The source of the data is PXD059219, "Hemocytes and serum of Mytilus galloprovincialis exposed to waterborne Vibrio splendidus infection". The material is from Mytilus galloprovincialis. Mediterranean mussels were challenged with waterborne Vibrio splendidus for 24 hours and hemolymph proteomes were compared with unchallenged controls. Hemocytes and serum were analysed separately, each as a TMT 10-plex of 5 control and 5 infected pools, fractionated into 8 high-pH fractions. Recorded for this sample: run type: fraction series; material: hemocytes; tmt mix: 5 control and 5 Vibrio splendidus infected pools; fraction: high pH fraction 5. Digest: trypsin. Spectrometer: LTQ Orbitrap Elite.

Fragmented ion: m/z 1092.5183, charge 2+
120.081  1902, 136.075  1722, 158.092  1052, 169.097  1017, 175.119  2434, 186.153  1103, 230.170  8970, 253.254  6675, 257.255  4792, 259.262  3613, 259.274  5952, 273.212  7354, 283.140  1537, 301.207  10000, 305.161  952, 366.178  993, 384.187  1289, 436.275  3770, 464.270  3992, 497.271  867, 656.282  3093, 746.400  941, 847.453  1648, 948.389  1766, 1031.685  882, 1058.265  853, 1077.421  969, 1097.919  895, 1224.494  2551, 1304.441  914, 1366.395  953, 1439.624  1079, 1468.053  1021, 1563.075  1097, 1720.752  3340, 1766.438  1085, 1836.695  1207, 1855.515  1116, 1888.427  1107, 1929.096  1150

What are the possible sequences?
* (+229.16)-AYPANTIFEYESSC(+57.02)FR	99%

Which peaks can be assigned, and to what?
120.081 -> Imm-F | 136.075 -> Imm-Y | 158.092 -> y1-17 | 169.097 -> int. PA | 175.119 -> y1 | 230.170 -> whole tag | 273.212 -> a1 | 283.140 -> int. PAN | 301.207 -> b1 | 305.161 -> y2-17 | 384.187 -> int. PANT | 436.275 -> a2 | 464.270 -> b2 | 497.271 -> int. PANTI | 656.282 -> y5 | 746.400 -> b5 | 847.453 -> b6 | 948.389 -> y7 | 1077.421 -> y8 | 1224.494 -> y9 | 1720.752 -> y14

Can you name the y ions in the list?
y1, y5, y7, y8, y9 and y14.

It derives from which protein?
Uncharacterized protein (MGAL_10B054671, A0A8B6E647), residues 2077 to 2092.

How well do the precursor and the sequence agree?
The theoretical value, m/z 1092.5171, yields a relative error of +1.1 ppm.